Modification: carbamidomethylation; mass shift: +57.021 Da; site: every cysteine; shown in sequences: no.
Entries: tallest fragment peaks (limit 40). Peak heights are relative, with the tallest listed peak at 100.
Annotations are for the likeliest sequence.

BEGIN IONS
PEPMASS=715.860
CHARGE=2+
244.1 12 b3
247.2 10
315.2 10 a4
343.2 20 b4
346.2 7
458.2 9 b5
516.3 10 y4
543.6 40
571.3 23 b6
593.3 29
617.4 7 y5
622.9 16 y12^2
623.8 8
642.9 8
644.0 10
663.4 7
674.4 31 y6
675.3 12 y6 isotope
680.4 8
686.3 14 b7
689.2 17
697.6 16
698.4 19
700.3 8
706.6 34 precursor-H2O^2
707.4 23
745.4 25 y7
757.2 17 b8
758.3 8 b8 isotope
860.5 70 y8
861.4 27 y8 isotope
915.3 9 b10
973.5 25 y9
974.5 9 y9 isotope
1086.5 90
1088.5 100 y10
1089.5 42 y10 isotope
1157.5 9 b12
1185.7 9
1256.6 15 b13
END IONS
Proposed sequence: DAGVDIDAGTELVR - very high
Theoretical neutral mass: 1429.7049 Da; Backbone bonds with an ion: 11 of 13; Source protein: phosphoribosylformylglycinamidine cyclo-ligase (KP509_10G015700, A0A8T2TV58); Location: 56-69; Organism: Ceratopteris richardii; Neutral mass: 1429.705 Da; Stretches of unproven order: D1-A2, E11-L12

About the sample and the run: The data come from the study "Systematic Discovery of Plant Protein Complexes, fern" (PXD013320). Sampled organism(s): Ceratopteris richardii. Sample details: run type: fraction series; material: frond extract; extract: native extract, size exclusion chromatography. Enzymatic digestion was performed using trypsin. Acquisition was done on Orbitrap Fusion. The fragment scans are low resolution (about ±0.5 m/z).